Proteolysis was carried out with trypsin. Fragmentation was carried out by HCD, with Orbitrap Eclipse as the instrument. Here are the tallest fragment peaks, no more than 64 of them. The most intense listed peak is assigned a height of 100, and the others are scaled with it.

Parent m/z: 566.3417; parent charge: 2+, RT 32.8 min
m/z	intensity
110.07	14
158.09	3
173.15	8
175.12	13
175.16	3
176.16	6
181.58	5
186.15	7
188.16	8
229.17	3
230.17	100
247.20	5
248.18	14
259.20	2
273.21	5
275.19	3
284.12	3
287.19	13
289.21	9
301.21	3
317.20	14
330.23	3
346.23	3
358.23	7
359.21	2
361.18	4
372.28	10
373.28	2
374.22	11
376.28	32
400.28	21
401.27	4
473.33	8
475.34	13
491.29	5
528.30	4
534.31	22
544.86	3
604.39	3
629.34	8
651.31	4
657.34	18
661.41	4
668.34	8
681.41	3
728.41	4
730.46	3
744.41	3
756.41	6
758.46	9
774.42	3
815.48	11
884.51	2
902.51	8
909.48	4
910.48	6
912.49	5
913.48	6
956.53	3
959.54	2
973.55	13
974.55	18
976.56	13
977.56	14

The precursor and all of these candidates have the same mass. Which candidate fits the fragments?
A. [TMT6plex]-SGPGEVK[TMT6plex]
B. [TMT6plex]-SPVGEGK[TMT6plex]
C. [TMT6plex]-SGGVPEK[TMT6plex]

Answer A: [TMT6plex]-SGPGEVK[TMT6plex].

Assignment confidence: 99%
What each peak is: 376.28 y1; 475.34 y2; 604.39 y3; 661.41 y4; 758.46 y5; 815.48 y6; 317.20 b1; 374.22 b2; 528.30 b4; 657.34 b5; 756.41 b6; 289.21 a1; 346.23 a2; 629.34 a5; 728.41 a6; 284.12 internal-PGE; 230.17 whole tag